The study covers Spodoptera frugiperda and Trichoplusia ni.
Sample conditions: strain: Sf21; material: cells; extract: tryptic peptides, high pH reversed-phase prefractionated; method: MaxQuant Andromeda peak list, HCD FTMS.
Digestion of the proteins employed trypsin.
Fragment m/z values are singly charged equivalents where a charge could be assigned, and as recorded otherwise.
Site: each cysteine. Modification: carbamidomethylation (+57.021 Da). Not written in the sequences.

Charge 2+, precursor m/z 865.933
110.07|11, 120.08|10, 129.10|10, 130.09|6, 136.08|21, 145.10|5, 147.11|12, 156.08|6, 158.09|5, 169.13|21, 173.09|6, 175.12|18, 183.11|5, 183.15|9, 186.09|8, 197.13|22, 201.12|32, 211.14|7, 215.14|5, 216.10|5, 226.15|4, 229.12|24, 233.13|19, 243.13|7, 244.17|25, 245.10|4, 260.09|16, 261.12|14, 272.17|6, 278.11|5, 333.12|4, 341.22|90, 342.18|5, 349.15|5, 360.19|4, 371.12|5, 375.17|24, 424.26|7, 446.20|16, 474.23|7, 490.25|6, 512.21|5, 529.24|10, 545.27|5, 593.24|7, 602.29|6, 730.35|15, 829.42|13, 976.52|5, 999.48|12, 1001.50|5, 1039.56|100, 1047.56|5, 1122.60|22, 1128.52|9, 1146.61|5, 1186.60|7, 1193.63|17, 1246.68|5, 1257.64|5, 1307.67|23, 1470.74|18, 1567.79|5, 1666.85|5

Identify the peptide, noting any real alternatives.
VPYNAM[Oxidation]PLVQYYTR (high)

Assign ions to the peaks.
imm. Y 136.08 | y1-NH3 158.09 | a2 169.13 | y1 175.12 | b2 197.13 | NAM[Oxidation] internal 333.12 | LVQ internal 341.22 | b3-H2O 342.18 | YNA internal 349.15 | b3 360.19 | PYN internal 375.17 | PYNA internal 446.20 | b4 474.23 | b5 545.27 | PYNAM[Oxidation] internal 593.24 | y4 602.29 | y5 730.35 | y6 829.42 | y8 1039.56 | y9-CH4SO 1122.60 | y9 1186.60 | y10-CH4SO 1193.63 | y10 1257.64 | y11-CH4SO 1307.67 | y12-CH4SO 1470.74 | y13-CH4SO 1567.79

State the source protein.
Elongator complex protein 1 (SFRICE_005014, A0A2H1VLT3, Spodoptera frugiperda), residues 92 to 105; it is shared, with other genes numbering 1.

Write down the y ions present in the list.
y1, y4, y5, y6, y8, y9 and y10.

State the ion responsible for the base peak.
The ion y8 gives the peak at m/z 1039.56; it corresponds to the last 8 residues (PLVQYYTR), charge 1+.